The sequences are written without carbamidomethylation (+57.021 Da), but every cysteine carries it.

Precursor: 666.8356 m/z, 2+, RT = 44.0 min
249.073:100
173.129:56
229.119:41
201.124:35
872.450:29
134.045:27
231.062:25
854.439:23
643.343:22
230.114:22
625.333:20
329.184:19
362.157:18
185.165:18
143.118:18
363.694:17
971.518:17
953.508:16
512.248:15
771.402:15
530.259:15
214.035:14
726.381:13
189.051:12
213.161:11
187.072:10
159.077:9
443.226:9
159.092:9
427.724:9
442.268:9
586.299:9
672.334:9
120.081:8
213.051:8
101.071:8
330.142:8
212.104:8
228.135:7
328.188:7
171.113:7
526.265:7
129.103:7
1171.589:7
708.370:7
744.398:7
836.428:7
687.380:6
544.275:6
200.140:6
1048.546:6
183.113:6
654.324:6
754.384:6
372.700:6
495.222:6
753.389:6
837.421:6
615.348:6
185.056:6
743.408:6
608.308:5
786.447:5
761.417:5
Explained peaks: 134.045 [y1] | 249.073 [y2] | 362.157 [y3] | 201.124 [b2] | 530.259 [b6] | 643.343 [b7] | 744.398 [b8] | 872.450 [b9] | 971.518 [b10] | 231.062 [y2-H2O] | 183.113 [b2-H2O] | 512.248 [b6-H2O] | 625.333 [b7-H2O] | 726.381 [b8-H2O] | 854.439 [b9-H2O] | 953.508 [b10-H2O] | 173.129 [a2] | 615.348 [a7] | 185.165 [internal-VI-CO] | 200.140 [internal-QV-CO] | 212.104 [internal-TQ-H2O] | 213.161 [internal-VI] | 228.135 [internal-QV] | 229.119 [internal-ID] | 230.114 [internal-TQ] | 328.188 [internal-VID] | 329.184 [internal-TQV] | 330.142 [internal-GSGQ] | 442.268 [internal-ITQV] | 101.071 [Imm-Q]
Call: TVGSGQITQVIDD (near certain)
Mods: none | Formula: C55H93N15O23 | Precursor error: -0.2 ppm | Share of listed intensity explained: 69% | Cleavages seen: 8 of 12 | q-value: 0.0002

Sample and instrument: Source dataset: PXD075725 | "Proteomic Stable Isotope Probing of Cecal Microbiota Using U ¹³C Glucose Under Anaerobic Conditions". Conditions of this sample: organism: mouse cecal microbiota; treatment: 100% U-13C glucose labelling; medium: deoxygenated M9 medium with 0.3 g/L sodium thioglycolate; setting: anaerobic incubation. The enzyme used for digestion was trypsin. The instrument in this experiment was Orbitrap Fusion Lumos; ions were fragmented by HCD.